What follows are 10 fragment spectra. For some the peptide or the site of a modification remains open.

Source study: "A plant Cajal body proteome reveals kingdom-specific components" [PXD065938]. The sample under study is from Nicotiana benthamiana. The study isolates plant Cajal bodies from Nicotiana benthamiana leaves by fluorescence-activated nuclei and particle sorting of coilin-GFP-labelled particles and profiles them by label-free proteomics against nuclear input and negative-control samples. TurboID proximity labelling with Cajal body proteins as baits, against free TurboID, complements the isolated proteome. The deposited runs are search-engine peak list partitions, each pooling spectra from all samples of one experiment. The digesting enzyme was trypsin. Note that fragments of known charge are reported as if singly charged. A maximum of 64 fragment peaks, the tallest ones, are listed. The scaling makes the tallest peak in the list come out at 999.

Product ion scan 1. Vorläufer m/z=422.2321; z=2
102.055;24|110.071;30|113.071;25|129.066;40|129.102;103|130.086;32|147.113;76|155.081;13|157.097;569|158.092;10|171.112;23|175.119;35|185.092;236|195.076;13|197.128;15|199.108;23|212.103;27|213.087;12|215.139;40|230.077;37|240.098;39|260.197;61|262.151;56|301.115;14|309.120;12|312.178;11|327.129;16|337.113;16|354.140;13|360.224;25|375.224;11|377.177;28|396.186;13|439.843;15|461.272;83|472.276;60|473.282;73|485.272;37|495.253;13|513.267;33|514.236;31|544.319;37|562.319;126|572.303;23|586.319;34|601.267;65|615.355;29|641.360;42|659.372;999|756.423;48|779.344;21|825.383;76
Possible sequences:
1) (+26)-SAPTTGGVK (0.50)
Neutral mass: 842.450 Da
Fragment assignments: 129.102 -> y1-H2O+, 130.086 -> y1-NH3+, 147.113 -> y1+, 157.097 -> a2+, 171.112 -> int. PT-CO, 185.092 -> b2+, 199.108 -> int. PT, 360.224 -> y4+, 461.272 -> y5+, 513.267 -> int. PTTGGV, 562.319 -> y6+, 641.360 -> y7-H2O+, 659.372 -> y7+

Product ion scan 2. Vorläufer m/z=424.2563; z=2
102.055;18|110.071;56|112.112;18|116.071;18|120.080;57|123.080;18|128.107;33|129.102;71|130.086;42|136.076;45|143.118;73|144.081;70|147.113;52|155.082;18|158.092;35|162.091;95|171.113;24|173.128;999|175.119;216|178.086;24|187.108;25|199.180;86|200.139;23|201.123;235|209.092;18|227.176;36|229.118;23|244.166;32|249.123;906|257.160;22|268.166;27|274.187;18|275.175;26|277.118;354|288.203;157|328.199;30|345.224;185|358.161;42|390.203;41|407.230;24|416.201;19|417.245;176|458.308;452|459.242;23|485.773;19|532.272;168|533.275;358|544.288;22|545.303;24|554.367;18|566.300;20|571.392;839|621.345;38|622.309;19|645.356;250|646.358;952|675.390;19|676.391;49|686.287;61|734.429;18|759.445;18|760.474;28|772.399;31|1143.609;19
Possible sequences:
1) (+26)-SYLIAVR (0.45)
Neutral mass: 846.498 Da
Fragment assignments: 136.076 -> imm(Y), 158.092 -> y1-NH3+, 175.119 -> y1+, 249.123 -> a2+, 257.160 -> y2-NH3+, 274.187 -> y2+, 277.118 -> b2+, 328.199 -> y3-NH3+, 345.224 -> y3+, 390.203 -> b3+, 458.308 -> y4+, 554.367 -> y5-NH3+, 571.392 -> y5+

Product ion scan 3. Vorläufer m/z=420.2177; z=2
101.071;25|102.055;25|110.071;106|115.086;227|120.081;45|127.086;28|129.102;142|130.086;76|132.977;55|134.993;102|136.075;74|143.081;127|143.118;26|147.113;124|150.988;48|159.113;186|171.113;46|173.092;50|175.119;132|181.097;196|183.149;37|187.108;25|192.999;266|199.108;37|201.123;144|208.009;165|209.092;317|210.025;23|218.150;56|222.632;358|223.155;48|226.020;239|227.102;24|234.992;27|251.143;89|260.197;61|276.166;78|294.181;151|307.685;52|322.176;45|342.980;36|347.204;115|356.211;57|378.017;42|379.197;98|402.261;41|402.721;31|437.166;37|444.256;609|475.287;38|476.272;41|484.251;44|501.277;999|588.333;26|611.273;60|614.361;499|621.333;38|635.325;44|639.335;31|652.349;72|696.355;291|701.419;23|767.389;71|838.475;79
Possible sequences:
1) AAGYSEIK picked at isotope +1 (0.90)
Chemical formula: C37H59N9O13 | Matched intensity: 17% | Neutral mass: 838.421 Da (M+1 peak)
Fragment assignments: 102.055 -> imm(E), 115.086 -> a2+, 129.102 -> y1-H2O+, 130.086 -> y1-NH3+, 136.075 -> imm(Y), 143.081 -> b2+, 147.113 -> y1+, 260.197 -> y2+, 476.272 -> y4+, 639.335 -> y5+, 696.355 -> y6+, 767.389 -> y7+

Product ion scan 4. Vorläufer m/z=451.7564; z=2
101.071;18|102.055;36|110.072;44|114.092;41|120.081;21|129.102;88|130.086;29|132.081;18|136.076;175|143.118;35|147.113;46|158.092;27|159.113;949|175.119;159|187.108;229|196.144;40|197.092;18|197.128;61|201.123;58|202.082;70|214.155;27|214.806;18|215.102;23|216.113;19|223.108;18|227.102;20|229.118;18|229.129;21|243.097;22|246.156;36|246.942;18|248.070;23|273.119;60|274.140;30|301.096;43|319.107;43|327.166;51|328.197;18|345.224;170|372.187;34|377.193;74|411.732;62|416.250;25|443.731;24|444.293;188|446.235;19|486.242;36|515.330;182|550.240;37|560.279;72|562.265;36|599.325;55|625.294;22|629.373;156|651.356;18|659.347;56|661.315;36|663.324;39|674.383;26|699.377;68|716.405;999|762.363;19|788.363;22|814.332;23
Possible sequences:
1) SVSNAVVAR (0.99)
Chemical formula: C37H67N13O13 | Precursor error: +0.1 ppm | Matched intensity: 66% | Neutral mass: 901.498 Da
Fragment assignments: 158.092 -> y1-NH3+, 159.113 -> a2+, 175.119 -> y1+, 187.108 -> b2+, 202.082 -> int. SN, 229.129 -> y2-NH3+, 246.156 -> y2+, 273.119 -> int. SNA, 274.140 -> b3+, 328.197 -> y3-NH3+, 345.224 -> y3+, 372.187 -> int. VSNA, 444.293 -> y4+, 515.330 -> y5+, 629.373 -> y6+, 699.377 -> y7-NH3+, 716.405 -> y7+

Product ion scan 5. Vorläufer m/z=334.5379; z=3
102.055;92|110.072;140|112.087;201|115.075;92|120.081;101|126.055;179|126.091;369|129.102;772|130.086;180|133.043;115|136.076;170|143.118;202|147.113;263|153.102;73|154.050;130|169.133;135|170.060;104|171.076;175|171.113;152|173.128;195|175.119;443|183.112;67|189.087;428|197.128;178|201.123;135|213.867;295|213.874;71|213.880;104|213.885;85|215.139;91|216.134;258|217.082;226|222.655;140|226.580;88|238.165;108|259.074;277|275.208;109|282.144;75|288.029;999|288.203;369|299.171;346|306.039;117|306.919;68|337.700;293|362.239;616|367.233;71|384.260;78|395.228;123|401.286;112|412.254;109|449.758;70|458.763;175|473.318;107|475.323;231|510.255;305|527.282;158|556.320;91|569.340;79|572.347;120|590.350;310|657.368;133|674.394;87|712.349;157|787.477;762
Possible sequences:
1) (ac)-KAGIDLSKK (0.80)
Neutral mass: 1000.592 Da
Fragment assignments: 129.102 -> y1-H2O+, 130.086 -> y1-NH3+, 143.118 -> a1+, 147.113 -> y1+, 171.113 -> b1+, 238.165 -> y4++, 275.208 -> y2+, 282.144 -> b3-NH3+, 299.171 -> b3+, 362.239 -> y3+, 384.260 -> a4+, 395.228 -> b4-NH3+, 412.254 -> b4+, 475.323 -> y4+, 510.255 -> b5-NH3+, 527.282 -> b5+, 590.350 -> y5+

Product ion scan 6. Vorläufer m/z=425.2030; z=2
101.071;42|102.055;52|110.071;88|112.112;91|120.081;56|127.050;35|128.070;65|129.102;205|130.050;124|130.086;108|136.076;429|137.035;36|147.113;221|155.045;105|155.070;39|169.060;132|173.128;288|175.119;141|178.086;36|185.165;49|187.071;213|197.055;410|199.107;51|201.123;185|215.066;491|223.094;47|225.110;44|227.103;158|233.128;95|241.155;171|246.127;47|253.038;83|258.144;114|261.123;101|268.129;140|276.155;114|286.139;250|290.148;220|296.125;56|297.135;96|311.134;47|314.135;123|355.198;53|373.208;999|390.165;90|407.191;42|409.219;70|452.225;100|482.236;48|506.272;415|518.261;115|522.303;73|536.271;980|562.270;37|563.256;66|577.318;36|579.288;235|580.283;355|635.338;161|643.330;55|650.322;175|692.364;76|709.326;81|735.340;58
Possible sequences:
1) (ac)-DGVYPEK (0.80)
Neutral mass: 848.391 Da
Fragment assignments: 102.055 -> imm(E), 129.102 -> y1-H2O+, 130.050 -> a1+, 130.086 -> y1-NH3+, 136.076 -> imm(Y), 147.113 -> y1+, 187.071 -> a2+, 197.055 -> b2-H2O+, 199.107 -> int. PE-CO, 215.066 -> b2+, 227.103 -> int. PE, 233.128 -> int. YP-CO, 258.144 -> y2-H2O+, 261.123 -> int. YP, 276.155 -> y2+, 286.139 -> a3+, 296.125 -> b3-H2O+, 314.135 -> b3+, 355.198 -> y3-H2O+, 373.208 -> y3+, 390.165 -> int. YPE, 518.261 -> y4-H2O+, 536.271 -> y4+, 635.338 -> y5+, 692.364 -> y6+

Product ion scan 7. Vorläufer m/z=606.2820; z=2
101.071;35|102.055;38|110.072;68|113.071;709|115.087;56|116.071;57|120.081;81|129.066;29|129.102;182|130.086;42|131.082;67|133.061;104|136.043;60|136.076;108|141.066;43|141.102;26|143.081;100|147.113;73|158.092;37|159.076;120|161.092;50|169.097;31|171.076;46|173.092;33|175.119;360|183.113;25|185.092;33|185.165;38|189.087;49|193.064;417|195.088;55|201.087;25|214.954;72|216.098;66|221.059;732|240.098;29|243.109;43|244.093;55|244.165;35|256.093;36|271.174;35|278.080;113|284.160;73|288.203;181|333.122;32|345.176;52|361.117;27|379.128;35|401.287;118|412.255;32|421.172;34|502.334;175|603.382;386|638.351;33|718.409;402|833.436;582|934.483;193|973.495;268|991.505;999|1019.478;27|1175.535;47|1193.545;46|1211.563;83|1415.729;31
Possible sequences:
1) GM(diox)GTDDTTLIR (0.90)
Chemical formula: C47H82N14O21S | Precursor error: -0.4 ppm | Matched intensity: 65% | From protein: Annexin (LOC107789616, A0A1S3ZQZ9) | Neutral mass: 1210.549 Da
Fragment assignments: 131.082 -> int. GT-CO, 141.066 -> int. GT-H2O, 158.092 -> y1-NH3+, 159.076 -> int. GT, 175.119 -> y1+, 193.064 -> a2+, 221.059 -> b2+, 271.174 -> y2-NH3+, 278.080 -> b3+, 288.203 -> y2+, 361.117 -> b4-H2O+, 379.128 -> b4+, 401.287 -> y3+, 502.334 -> y4+, 603.382 -> y5+, 718.409 -> y6+, 833.436 -> y7+, 934.483 -> y8+, 973.495 -> y9-H2O+, 991.505 -> y9+, 1211.563 -> parent+

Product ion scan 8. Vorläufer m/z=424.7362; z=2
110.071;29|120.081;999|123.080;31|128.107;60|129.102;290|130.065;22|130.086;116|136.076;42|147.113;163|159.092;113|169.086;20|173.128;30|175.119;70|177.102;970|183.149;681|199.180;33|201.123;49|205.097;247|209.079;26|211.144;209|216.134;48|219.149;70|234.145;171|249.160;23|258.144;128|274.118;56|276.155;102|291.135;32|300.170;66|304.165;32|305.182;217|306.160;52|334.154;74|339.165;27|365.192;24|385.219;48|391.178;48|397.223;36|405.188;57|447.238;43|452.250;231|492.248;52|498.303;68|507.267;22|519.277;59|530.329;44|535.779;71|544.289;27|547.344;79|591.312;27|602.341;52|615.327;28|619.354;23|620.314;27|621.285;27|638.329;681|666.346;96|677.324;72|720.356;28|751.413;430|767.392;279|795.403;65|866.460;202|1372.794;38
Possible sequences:
1) PLWFASK (0.99)
Chemical formula: C43H61N9O9 | Precursor error: -1.6 ppm | Matched intensity: 57% | Neutral mass: 847.458 Da
Fragment assignments: 120.081 -> imm(F), 129.102 -> y1-H2O+, 130.086 -> y1-NH3+, 147.113 -> y1+, 159.092 -> imm(W), 183.149 -> a2+, 211.144 -> b2+, 216.134 -> y2-H2O+, 234.145 -> y2+, 300.170 -> int. LW, 305.182 -> y3+, 306.160 -> int. WF-CO, 334.154 -> int. WF, 397.223 -> b3+, 447.238 -> int. LWF, 452.250 -> y4+, 544.289 -> b4+, 615.327 -> b5+, 620.314 -> y5-H2O+, 638.329 -> y5+, 751.413 -> y6+

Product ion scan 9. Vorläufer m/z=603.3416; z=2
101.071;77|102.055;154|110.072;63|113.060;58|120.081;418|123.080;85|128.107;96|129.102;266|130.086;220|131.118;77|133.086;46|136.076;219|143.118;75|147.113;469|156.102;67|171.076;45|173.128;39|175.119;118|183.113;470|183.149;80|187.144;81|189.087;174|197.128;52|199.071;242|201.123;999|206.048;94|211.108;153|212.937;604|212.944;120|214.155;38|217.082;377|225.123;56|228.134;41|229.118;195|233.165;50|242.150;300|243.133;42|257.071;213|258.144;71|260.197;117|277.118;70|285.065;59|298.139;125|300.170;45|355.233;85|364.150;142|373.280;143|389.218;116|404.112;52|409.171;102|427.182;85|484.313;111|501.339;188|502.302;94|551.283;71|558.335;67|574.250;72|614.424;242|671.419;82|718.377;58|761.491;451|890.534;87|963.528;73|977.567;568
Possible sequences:
1) EVSEFLQLIK (0.99)
Chemical formula: C56H92N12O17 | Precursor error: -1.4 ppm | Matched intensity: 65% | Neutral mass: 1204.669 Da
Fragment assignments: 101.071 -> imm(Q), 102.055 -> a1+, 120.081 -> imm(F), 129.102 -> y1-H2O+, 130.086 -> y1-NH3+, 147.113 -> y1+, 189.087 -> int. SE-CO, 199.071 -> int. SE-H2O, 201.123 -> a2+, 211.108 -> b2-H2O+, 214.155 -> int. LQ-CO, 217.082 -> int. SE, 229.118 -> b2+, 242.150 -> int. LQ, 260.197 -> y2+, 277.118 -> int. EF, 298.139 -> b3-H2O+, 355.233 -> int. LQL, 364.150 -> int. SEF, 373.280 -> y3+, 389.218 -> int. FLQ, 427.182 -> b4-H2O+, 484.313 -> y4-NH3+, 501.339 -> y4+, 502.302 -> int. FLQL, 574.250 -> b5-H2O+, 614.424 -> y5+, 761.491 -> y6+, 890.534 -> y7+, 977.567 -> y8+

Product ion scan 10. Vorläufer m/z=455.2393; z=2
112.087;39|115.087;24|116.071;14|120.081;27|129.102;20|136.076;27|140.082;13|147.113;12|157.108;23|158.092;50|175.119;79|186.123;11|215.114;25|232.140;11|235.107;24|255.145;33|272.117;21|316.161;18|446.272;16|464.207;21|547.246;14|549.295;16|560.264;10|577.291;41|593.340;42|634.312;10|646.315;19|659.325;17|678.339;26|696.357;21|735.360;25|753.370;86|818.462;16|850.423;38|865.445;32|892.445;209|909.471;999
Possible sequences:
1) RC(cam)FLTGR (0.99)
Chemical formula: C38H64N14O10S | Precursor error: -1.1 ppm | Matched intensity: 73% | Neutral mass: 908.464 Da
Fragment assignments: 112.087 -> imm(R-NH3), 120.081 -> imm(F), 157.108 -> y1-H2O+, 158.092 -> y1-NH3+, 175.119 -> y1+, 215.114 -> y2-NH3+, 232.140 -> y2+, 316.161 -> y3-NH3+, 446.272 -> y4+, 464.207 -> b3+, 549.295 -> a4+, 560.264 -> b4-NH3+, 577.291 -> b4+, 593.340 -> y5+, 678.339 -> b5+, 735.360 -> b6+, 753.370 -> y6+, 909.471 -> parent+